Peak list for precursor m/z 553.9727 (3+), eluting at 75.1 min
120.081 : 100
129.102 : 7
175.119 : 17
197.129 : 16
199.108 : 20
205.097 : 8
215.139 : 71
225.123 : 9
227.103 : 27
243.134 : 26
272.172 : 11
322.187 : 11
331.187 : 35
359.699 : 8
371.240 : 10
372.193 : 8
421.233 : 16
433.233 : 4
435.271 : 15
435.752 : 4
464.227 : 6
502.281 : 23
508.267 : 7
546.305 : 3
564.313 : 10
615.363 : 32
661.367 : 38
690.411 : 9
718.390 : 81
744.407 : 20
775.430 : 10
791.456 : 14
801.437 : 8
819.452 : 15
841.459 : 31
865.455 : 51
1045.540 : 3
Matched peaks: [(120.081, "imm F"), (175.119, "y1"), (197.129, "int. VP"), (199.108, "int. TP"), (205.097, "int. FG"), (215.139, "int. LT"), (227.103, "int. PE"), (243.134, "y4-NH3++"), (272.172, "y2"), (371.240, "y3"), (421.233, "y7++"), (433.233, "b3-H2O"), (502.281, "y4"), (508.267, "b4"), (615.363, "y5"), (744.407, "y6"), (791.456, "a7"), (801.437, "b7-H2O"), (819.452, "b7"), (841.459, "y7"), (1045.540, "b9")]
Rank 1: FRFGPLTPELMVPR
Assignment confidence: 99%
Mods: none | Chemical formula: C78H122N20O18S | Calculated mass: 1658.8967 Da | Error: -0.2 ppm | Bonds covered: 8 of 13 | Species: Mus musculus | Order taken from the database: F1-G4, P5-T7
Looks chimeric with: ELFGPELFR/2 at m/z 554.30, with y2 322.187, y3 435.271, y4 564.313, y5 661.367, y6 718.390, y7 865.455

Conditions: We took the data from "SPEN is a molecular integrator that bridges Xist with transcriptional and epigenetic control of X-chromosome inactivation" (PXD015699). The sample was sourced from Mus musculus. Conditions of this sample: material: nuclear extract; extract: GFP-trap immunoprecipitate. Cleavage enzyme: trypsin. Spectra were recorded on Q Exactive HF-X using HCD fragmentation.